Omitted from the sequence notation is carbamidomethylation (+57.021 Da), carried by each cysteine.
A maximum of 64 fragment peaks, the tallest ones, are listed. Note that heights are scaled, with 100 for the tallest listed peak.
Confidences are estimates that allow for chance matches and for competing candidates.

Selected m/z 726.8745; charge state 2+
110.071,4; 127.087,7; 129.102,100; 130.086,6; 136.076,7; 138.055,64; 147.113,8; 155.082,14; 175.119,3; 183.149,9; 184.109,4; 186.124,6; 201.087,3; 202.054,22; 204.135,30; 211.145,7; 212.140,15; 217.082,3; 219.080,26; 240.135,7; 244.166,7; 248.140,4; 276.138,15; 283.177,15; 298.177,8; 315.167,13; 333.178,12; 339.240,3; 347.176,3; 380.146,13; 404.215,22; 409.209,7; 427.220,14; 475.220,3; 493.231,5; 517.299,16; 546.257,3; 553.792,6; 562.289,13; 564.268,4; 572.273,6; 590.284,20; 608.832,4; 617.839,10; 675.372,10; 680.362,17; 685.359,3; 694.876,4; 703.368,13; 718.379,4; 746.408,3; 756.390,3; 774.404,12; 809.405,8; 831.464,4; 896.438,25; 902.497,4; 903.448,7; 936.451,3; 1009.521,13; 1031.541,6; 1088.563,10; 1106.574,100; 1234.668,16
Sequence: AM(ox)KPLSEYLAEGK, 99%
Formula: C64H105N15O21S
Monoisotopic mass: 1451.7330 Da
Precursor neutral mass: 1451.734 Da
Assigned peaks:
110.071,4 [unassigned]; 127.087,7 [unassigned]; 129.102,100 [y1-H2O]; 130.086,6 [y1-NH3]; 136.076,7 [immonium Y]; 138.055,64 [unassigned]; 147.113,8 [y1]; 155.082,14 [b2-CH4SO]; 175.119,3 [unassigned]; 183.149,9 [internal-PL-CO]; 184.109,4 [unassigned]; 186.124,6 [y2-H2O]; 201.087,3 [internal-AE]; 202.054,22 [unassigned]; 204.135,30 [y2]; 211.145,7 [internal-PL]; 212.140,15 [unassigned]; 217.082,3 [internal-SE]; 219.080,26 [b2]; 240.135,7 [unassigned]; 244.166,7 [unassigned]; 248.140,4 [internal-M(ox)K-CO]; 276.138,15 [internal-M(ox)K]; 283.177,15 [b3-CH4SO]; 298.177,8 [internal-PLS]; 315.167,13 [y3-H2O]; 333.178,12 [y3]; 339.240,3 [internal-KPL]; 347.176,3 [b3]; 380.146,13 [internal-SEY]; 404.215,22 [y4]; 409.209,7 [unassigned]; 427.220,14 [internal-PLSE]; 475.220,3 [unassigned]; 493.231,5 [internal-LSEY]; 517.299,16 [y5]; 546.257,3 [unassigned]; 553.792,6 [y10²⁺]; 562.289,13 [unassigned]; 564.268,4 [unassigned]; 572.273,6 [unassigned]; 590.284,20 [internal-PLSEY]; 608.832,4 [y11-H2O²⁺]; 617.839,10 [y11²⁺]; 675.372,10 [unassigned]; 680.362,17 [y6]; 685.359,3 [unassigned]; 694.876,4 [precursor-CH4SO²⁺]; 703.368,13 [internal-PLSEYL]; 718.379,4 [unassigned]; 746.408,3 [unassigned]; 756.390,3 [unassigned]; 774.404,12 [unassigned]; 809.405,8 [y7]; 831.464,4 [unassigned]; 896.438,25 [y8]; 902.497,4 [unassigned]; 903.448,7 [unassigned]; 936.451,3 [b8]; 1009.521,13 [y9]; 1031.541,6 [unassigned]; 1088.563,10 [y10-H2O]; 1106.574,100 [y10]; 1234.668,16 [y11]

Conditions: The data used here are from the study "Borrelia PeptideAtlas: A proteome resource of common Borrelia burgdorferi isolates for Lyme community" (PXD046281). Sample: Borreliella burgdorferi. The sample: run type: fraction series; strain: B31-5A4; extract: total proteome, high pH reversed-phase fractionation; fraction: fraction 8.